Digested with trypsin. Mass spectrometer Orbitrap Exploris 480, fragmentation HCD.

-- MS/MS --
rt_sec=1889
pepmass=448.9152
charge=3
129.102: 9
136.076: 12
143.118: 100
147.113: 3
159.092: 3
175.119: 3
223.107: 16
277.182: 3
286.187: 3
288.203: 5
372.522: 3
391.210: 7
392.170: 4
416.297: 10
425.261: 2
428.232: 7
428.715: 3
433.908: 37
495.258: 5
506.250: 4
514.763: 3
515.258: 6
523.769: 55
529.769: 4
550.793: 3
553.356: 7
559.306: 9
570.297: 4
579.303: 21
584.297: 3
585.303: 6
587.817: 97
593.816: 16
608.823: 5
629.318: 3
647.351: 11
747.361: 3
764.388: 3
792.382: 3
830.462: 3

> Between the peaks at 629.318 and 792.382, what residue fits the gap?
The gap comes to 163.064. The residue that fits is tyrosine (Y), residue mass 163.063.

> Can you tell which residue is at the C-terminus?
K, that is, lysine.

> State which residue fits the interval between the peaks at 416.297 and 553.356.
The two peaks differ by 137.059; this matches histidine (H), residue mass 137.059.

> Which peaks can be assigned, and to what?
* 147.11 = y1+
* 416.30 = y3+
* 553.36 = y4+
* 277.18 = y4++
* 830.46 = y6+
* 559.31 = y8++
* 587.82 = y9++
* 629.32 = b5+
* 792.38 = b6+
* 129.10 = y1-H2O+
* 286.19 = y2-NH3+
* 550.79 = y8-NH3++
* 579.30 = y9-NH3++
* 143.12 = a1+
* 764.39 = a6+
* 136.08 = Imm-Y

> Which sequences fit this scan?
(cam)-LGMRNYHLRK
Match confidence: 0.85

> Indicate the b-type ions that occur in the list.
b5 and b6.

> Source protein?
Large ribosomal subunit protein uL15 (LOC113508582, A0A7E5X521), residues 56 to 65.

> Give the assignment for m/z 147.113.
m/z 147.113 is assigned as y1+, that is, the last residue (K), charge 1+.

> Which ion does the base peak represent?
The annotation at m/z 143.118 is a1+, which stands for the first residue (L), charge 1+, minus CO.